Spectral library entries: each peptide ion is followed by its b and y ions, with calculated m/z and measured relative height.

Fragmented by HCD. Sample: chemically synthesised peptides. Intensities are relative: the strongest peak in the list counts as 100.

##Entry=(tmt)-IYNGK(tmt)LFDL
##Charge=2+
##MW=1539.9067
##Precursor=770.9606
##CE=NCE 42
mz & rel_int & annotation \\
247.1288 & 3 & y(2) \\
343.2543 & 100 & b(1) \\
506.3176 & 31 & b(2) \\
517.8236 & 31 & b(5)++ \\
574.3656 & 11 & b(6)++ \\
620.3605 & 22 & b(3) \\
647.8998 & 6 & b(7)++ \\
677.3820 & 13 & b(4) \\
705.4133 & 22 & b(8)++ \\
864.5392 & 3 & y(5) \\
921.5607 & 8 & y(6) \\
1035.6036 & 7 & y(7) \\
1198.6670 & 13 & y(8) \\
END

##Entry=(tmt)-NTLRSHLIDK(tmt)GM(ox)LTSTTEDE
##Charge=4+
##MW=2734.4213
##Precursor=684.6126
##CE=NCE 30
mz & rel_int & annotation \\
148.0604 & 76 & y(1) \\
263.0874 & 100 & y(2) \\
388.9065 & 5 & b(8)+++ \\
469.7721 & 11 & b(6)++ \\
493.1776 & 8 & y(4) \\
526.3141 & 5 & b(7)++ \\
546.3348 & 8 & b(10)+++ \\
558.3448 & 5 & b(3) \\
565.3420 & 5 & b(11)+++ \\
614.3538 & 34 & b(12)+++ \\
640.3696 & 29 & b(9)++ \\
652.0485 & 50 & b(13)+++ \\
685.7310 & 63 & b(14)+++ \\
714.7417 & 42 & b(15)+++ \\
748.4243 & 50 & b(16)+++ \\
782.1068 & 34 & b(17)+++ \\
825.1210 & 79 & b(18)+++ \\
863.4633 & 53 & b(19)+++ \\
END

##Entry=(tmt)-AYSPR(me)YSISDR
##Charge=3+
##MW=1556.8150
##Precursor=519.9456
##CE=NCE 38
mz & rel_int & annotation \\
175.1190 & 100 & y(1) \\
290.1459 & 3 & y(2) \\
301.2073 & 13 & b(1) \\
370.6823 & 1 & y(6)++ \\
377.1779 & 11 & y(3) \\
409.7397 & 9 & b(5)++ \\
464.2707 & 19 & b(2) \\
490.2620 & 11 & y(4) \\
491.2714 & 3 & b(6)++ \\
504.2671 & 8 & y(8)++ \\
534.7874 & 18 & b(7)++ \\
547.7831 & 3 & y(9)++ \\
551.3027 & 45 & b(3) \\
577.2940 & 33 & y(5) \\
591.3295 & 10 & b(8)++ \\
629.3148 & 8 & y(10)++ \\
634.8455 & 10 & b(9)++ \\
648.3555 & 2 & b(4) \\
692.3589 & 80 & b(10)++ \\
740.3574 & 33 & y(6) \\
END

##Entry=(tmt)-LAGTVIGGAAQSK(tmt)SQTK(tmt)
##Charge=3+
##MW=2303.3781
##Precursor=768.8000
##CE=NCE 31
mz & rel_int & annotation \\
343.2543 & 44 & b(1) \\
376.2757 & 33 & y(1) \\
414.2914 & 33 & b(2) \\
471.3128 & 11 & b(3) \\
477.3234 & 11 & y(2) \\
525.3396 & 11 & y(5)++ \\
568.8556 & 22 & y(6)++ \\
572.3605 & 22 & b(4) \\
632.8849 & 22 & y(7)++ \\
668.4034 & 11 & y(8)++ \\
671.4290 & 33 & b(5) \\
692.4140 & 33 & y(4) \\
732.4327 & 22 & y(10)++ \\
760.9435 & 56 & y(11)++ \\
784.5130 & 33 & b(6) \\
806.9930 & 22 & b(13)++ \\
817.4855 & 67 & y(12)++ \\
867.0197 & 22 & y(13)++ \\
917.5436 & 11 & y(14)++ \\
946.0543 & 56 & y(15)++ \\
965.0621 & 11 & b(16)++ \\
981.5728 & 100 & y(16)++ \\
1136.7040 & 11 & y(6) \\
END

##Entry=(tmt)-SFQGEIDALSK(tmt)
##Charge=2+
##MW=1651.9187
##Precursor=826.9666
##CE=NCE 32
mz & rel_int & annotation \\
317.2022 & 37 & b(1) \\
376.2757 & 33 & y(1) \\
463.3078 & 52 & y(2) \\
464.2707 & 29 & b(2) \\
576.3918 & 23 & y(3) \\
592.3292 & 40 & b(3) \\
647.4290 & 100 & y(4) \\
649.3507 & 13 & b(4) \\
762.4559 & 33 & y(5) \\
778.3933 & 51 & b(5) \\
875.5400 & 28 & y(6) \\
891.4774 & 21 & b(6) \\
1004.5825 & 9 & y(7) \\
1006.5043 & 93 & b(7) \\
1061.6040 & 42 & y(8) \\
1077.5414 & 30 & b(8) \\
1189.6626 & 17 & y(9) \\
1190.6255 & 31 & b(9) \\
1277.6575 & 11 & b(10) \\
1336.7310 & 19 & y(10) \\
END

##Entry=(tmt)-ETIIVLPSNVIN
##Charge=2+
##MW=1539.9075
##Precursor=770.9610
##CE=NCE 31
mz & rel_int & annotation \\
246.1448 & 2 & y(2) \\
460.2605 & 3 & b(2) \\
573.3445 & 11 & b(3) \\
643.3409 & 5 & y(6) \\
686.4286 & 28 & b(4) \\
756.4250 & 3 & y(7) \\
785.4970 & 69 & b(5) \\
898.5811 & 100 & b(6) \\
1082.6659 & 3 & b(8) \\
1196.7089 & 6 & b(9) \\
1295.7772 & 4 & b(10) \\
END

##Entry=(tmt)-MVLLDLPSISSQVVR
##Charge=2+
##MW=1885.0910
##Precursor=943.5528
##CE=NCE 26
mz & rel_int & annotation \\
175.1190 & 12 & y(1) \\
361.2107 & 26 & b(1) \\
460.2791 & 37 & b(2) \\
573.3632 & 40 & b(3) \\
675.3784 & 7 & y(6) \\
686.4473 & 32 & b(4) \\
788.4625 & 3 & y(7) \\
801.4742 & 100 & b(5) \\
914.5582 & 55 & b(6) \\
972.5472 & 66 & y(9) \\
1085.6313 & 84 & y(10) \\
1200.6583 & 38 & y(11) \\
1211.7271 & 6 & b(9) \\
1313.7423 & 27 & y(12) \\
1426.8264 & 24 & y(13) \\
1525.8948 & 18 & y(14) \\
1711.9866 & 7 & b(14) \\
END

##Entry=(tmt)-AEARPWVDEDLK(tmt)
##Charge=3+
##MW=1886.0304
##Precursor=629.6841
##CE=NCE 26
mz & rel_int & annotation \\
301.2073 & 2 & b(1) \\
329.1977 & 15 & b(4)++ \\
376.2757 & 8 & y(1) \\
430.2499 & 18 & b(2) \\
470.7637 & 1 & b(6)++ \\
489.3598 & 38 & y(2) \\
520.2980 & 4 & b(7)++ \\
577.8114 & 100 & b(8)++ \\
604.3867 & 9 & y(3) \\
615.8320 & 4 & y(8)++ \\
642.3327 & 10 & b(9)++ \\
657.3881 & 2 & b(4) \\
699.8462 & 66 & b(10)++ \\
729.4011 & 28 & y(10)++ \\
733.4293 & 37 & y(4) \\
756.3882 & 4 & b(11)++ \\
793.9224 & 3 & y(11)++ \\
848.4563 & 9 & y(5) \\
947.5247 & 1 & y(6) \\
1230.6567 & 4 & y(8) \\
END

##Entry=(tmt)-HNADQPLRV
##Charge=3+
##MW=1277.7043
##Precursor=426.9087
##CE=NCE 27
mz & rel_int & annotation \\
118.0863 & 1 & y(1) \\
184.1182 & 3 & b(1)++ \\
241.1397 & 56 & b(2)++ \\
242.6657 & 20 & y(4)++ \\
274.1874 & 5 & y(2) \\
276.6582 & 38 & b(3)++ \\
334.1717 & 78 & b(4)++ \\
367.2291 & 24 & b(1) \\
387.2714 & 7 & y(3) \\
398.2010 & 29 & b(5)++ \\
481.2720 & 14 & b(2) \\
484.3242 & 100 & y(4) \\
552.3091 & 7 & b(3) \\
612.3828 & 28 & y(5) \\
667.3361 & 30 & b(4) \\
727.4097 & 24 & y(6) \\
795.3947 & 6 & b(5) \\
798.4468 & 3 & y(7) \\
END

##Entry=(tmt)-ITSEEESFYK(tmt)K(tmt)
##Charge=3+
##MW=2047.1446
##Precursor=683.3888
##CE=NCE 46
mz & rel_int & annotation \\
343.2543 & 100 & b(1) \\
367.2704 & 5 & y(2)++ \\
376.2757 & 100 & y(1) \\
444.3019 & 51 & b(2) \\
448.8021 & 7 & y(3)++ \\
522.3363 & 7 & y(4)++ \\
531.3340 & 34 & b(3) \\
565.8524 & 11 & y(5)++ \\
630.3737 & 6 & y(6)++ \\
660.3766 & 66 & b(4) \\
694.8950 & 5 & y(7)++ \\
733.5336 & 20 & y(2) \\
759.4162 & 4 & y(8)++ \\
789.4192 & 58 & b(5) \\
802.9323 & 3 & y(9)++ \\
853.4561 & 8 & y(10)++ \\
896.5970 & 17 & y(3) \\
918.4617 & 58 & b(6) \\
1005.4938 & 40 & b(7) \\
1043.6654 & 9 & y(4) \\
1130.6974 & 12 & y(5) \\
1152.5623 & 15 & b(8) \\
1259.7400 & 4 & y(6) \\
1315.6255 & 7 & b(9) \\
1388.7826 & 4 & y(7) \\
1517.8252 & 2 & y(8) \\
1705.9049 & 3 & y(10) \\
END

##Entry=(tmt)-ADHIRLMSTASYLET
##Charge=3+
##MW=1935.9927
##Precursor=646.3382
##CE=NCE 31
mz & rel_int & annotation \\
120.0655 & 25 & y(1) \\
249.1081 & 8 & y(2) \\
277.1502 & 2 & b(3)++ \\
301.2073 & 3 & b(1) \\
362.1922 & 2 & y(3) \\
416.2343 & 18 & b(2) \\
533.8051 & 3 & b(7)++ \\
577.3211 & 3 & b(8)++ \\
627.8450 & 8 & b(9)++ \\
663.3635 & 30 & b(10)++ \\
706.8795 & 100 & b(11)++ \\
788.4112 & 87 & b(12)++ \\
844.9532 & 28 & b(13)++ \\
909.4745 & 10 & b(14)++ \\
END

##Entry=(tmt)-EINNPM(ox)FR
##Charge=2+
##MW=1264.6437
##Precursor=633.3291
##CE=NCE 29
mz & rel_int & annotation \\
175.1190 & 37 & y(1) \\
322.1874 & 5 & y(2) \\
359.2128 & 51 & b(1) \\
472.2969 & 16 & b(2) \\
566.2755 & 16 & y(4) \\
586.3398 & 32 & b(3) \\
700.3827 & 100 & b(4) \\
794.3614 & 17 & y(6) \\
907.4454 & 29 & y(7) \\
944.4709 & 25 & b(6) \\
1091.5393 & 20 & b(7) \\
END